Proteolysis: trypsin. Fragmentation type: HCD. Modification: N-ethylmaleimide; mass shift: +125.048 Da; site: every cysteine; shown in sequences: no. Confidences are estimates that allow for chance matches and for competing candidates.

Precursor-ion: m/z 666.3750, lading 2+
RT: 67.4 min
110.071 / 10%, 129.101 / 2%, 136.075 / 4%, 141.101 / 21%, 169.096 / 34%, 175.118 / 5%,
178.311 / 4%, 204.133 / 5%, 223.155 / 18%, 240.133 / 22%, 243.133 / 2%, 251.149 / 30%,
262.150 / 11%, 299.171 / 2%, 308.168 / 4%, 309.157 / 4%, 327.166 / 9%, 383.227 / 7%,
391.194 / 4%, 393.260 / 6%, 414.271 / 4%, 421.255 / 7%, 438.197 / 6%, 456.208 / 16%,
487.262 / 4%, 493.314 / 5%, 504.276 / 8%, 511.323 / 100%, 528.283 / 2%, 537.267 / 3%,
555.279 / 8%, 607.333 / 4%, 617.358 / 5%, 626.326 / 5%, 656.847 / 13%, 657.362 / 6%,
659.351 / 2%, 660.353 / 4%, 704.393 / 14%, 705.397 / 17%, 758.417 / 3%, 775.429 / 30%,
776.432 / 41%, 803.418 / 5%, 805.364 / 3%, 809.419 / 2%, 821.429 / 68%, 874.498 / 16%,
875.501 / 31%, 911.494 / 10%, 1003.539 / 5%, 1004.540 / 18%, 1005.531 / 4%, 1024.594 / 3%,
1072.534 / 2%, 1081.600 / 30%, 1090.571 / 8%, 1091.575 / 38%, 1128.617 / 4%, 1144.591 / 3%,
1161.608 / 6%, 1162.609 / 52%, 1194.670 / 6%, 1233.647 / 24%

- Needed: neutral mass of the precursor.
  1330.735 Da, calculated as (m/z − 1.00728) × 2.

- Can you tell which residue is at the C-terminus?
  Lysine (K)

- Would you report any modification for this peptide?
  No, there is none to report.

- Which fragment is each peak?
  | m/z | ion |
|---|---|
| 204.133 | y2+ |
| 414.271 | y4+ |
| 511.323 | y5+ |
| 911.494 | y8+ |
| 1081.600 | y10+ |
| 251.149 | b2+ |
| 308.168 | b3+ |
| 421.255 | b4+ |
| 607.333 | b5+ |
| 821.429 | b7+ |
| 1128.617 | b10+ |
| 129.101 | y1-H2O+ |
| 504.276 | y9-NH3++ |
| 803.418 | b7-H2O+ |
| 223.155 | a2+ |
| 393.260 | a4+ |
| 110.071 | immonium H |

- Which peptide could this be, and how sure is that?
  {"HLGIWVDPPLGK": "99%"}

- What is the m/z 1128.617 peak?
  That peak, m/z 1128.617, is b10+: the first 10 residues (HLGIWVDPPL), charge 1+.

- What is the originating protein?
  Uncharacterized protein (Rt10032_c08g3536, A0A511KGM6, Rhodotorula toruloides), residues 174 to 185; number of other genes with the same peptide: 2.